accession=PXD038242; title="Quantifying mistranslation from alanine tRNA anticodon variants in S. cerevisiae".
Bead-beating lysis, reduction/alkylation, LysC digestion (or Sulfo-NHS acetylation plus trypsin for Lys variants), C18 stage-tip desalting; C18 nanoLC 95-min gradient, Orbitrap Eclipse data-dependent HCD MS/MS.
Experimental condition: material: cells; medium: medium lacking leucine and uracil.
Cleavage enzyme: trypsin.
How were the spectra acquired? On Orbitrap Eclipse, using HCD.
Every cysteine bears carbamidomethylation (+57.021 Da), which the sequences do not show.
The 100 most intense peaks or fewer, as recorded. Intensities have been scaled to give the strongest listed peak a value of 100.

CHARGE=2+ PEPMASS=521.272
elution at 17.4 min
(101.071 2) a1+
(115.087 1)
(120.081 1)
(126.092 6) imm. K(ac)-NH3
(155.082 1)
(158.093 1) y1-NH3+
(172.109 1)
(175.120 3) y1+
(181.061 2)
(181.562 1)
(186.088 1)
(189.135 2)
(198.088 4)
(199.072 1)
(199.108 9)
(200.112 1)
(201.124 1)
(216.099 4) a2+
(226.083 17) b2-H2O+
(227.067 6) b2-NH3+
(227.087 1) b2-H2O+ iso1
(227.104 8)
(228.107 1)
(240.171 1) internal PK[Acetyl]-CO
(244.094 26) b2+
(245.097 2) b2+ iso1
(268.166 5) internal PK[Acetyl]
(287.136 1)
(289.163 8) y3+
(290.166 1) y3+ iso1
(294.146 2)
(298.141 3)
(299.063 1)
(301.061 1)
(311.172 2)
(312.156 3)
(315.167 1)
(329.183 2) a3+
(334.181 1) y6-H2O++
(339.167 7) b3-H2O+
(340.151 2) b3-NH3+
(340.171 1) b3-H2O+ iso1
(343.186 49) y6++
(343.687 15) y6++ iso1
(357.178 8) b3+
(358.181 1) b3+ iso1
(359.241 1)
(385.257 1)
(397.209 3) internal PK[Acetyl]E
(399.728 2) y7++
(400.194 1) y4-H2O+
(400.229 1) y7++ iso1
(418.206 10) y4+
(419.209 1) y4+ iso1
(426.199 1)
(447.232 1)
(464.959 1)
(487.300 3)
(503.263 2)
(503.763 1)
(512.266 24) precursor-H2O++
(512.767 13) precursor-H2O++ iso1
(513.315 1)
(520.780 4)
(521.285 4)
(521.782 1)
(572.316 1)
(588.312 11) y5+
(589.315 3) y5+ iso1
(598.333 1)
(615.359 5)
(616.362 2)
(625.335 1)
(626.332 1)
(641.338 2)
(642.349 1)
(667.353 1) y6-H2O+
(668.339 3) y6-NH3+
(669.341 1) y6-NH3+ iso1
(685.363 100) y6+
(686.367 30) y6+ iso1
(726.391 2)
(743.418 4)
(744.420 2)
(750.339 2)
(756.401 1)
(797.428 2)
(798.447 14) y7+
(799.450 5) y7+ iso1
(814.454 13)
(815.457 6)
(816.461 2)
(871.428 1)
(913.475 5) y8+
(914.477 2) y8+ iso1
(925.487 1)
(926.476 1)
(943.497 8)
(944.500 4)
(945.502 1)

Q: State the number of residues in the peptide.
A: 9 residues long.

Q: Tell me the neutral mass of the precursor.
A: In daltons, 1040.529, from (m/z − 1.00728) × 2.

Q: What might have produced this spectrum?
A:
1. QDIPK[Acetyl]EGGR (99%)

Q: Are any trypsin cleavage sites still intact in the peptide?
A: None were missed.